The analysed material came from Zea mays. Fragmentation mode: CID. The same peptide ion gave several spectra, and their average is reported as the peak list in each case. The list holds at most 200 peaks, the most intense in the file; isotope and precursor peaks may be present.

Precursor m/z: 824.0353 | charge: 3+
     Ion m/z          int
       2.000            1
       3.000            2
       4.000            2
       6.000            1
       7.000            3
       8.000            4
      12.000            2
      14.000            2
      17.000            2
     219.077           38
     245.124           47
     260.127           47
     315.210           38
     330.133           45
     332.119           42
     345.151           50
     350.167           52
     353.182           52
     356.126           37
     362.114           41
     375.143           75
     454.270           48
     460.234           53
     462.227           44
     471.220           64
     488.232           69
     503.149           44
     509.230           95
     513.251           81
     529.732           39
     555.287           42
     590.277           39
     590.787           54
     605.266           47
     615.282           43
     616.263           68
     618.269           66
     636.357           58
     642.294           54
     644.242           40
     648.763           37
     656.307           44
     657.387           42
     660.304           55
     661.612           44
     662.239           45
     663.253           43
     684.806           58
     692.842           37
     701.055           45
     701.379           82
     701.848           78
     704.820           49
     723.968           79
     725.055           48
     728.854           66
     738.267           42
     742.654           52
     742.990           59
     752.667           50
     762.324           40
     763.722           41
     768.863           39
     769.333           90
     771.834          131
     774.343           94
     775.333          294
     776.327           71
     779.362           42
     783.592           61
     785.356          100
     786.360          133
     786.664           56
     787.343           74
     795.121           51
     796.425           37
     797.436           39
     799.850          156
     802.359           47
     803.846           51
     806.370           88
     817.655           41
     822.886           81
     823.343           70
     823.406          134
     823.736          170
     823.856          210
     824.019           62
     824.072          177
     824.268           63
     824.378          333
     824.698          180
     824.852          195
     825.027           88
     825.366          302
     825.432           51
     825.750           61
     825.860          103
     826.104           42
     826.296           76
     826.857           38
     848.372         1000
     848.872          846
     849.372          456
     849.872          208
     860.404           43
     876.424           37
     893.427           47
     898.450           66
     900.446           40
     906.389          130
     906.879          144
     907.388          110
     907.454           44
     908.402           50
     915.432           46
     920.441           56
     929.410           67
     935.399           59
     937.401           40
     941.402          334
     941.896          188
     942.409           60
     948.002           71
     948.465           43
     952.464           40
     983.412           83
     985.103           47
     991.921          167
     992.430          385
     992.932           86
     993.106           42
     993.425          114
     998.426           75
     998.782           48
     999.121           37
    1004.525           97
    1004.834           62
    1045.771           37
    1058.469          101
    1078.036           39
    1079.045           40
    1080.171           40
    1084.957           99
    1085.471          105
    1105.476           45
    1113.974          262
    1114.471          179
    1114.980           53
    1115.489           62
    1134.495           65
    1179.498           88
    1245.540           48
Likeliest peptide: IMGWTADPGPEAGEC(cam)LSWEAHR
Estimated confidence: 0.99
PTMs: carbamidomethylation on C15; Chemical formula: C107H156N30O34S2; Calculated mass: 2469.0842 Da; Matched intensity: 42%; Bond coverage: 11 of 21; Order not fixed by the main ion series: I1-M2, P10-E14, S17-R22
Peak labels: b2 = 245.12; int. GWT = 345.15; int. MGW = 375.14; a4 = 460.23; b4 = 488.23; int. PGPEAG = 509.23; y8²⁺ = 529.73; b6-H2O = 642.29; b6 = 660.30; y20³⁺ = 742.65; y20³⁺+i = 742.99; y13-H2O²⁺ = 762.32; b7 = 775.33; b7+i = 776.33; y6 = 785.36; y14²⁺ = 799.85; precursor³⁺ = 824.02; y15²⁺ = 848.37; y15²⁺+i = 848.87; y15²⁺+2i = 849.37; y15²⁺+3i = 849.87; y7 = 898.45; b9 = 929.41; y17²⁺ = 941.40; y17²⁺+i = 941.90; y17²⁺+2i = 942.41; y18-NH3²⁺ = 983.41; y18²⁺ = 991.92; y18²⁺+i = 992.43; y18²⁺+2i = 992.93; y18²⁺+3i = 993.43; y8 = 1058.47; y19²⁺ = 1084.96; y19²⁺+i = 1085.47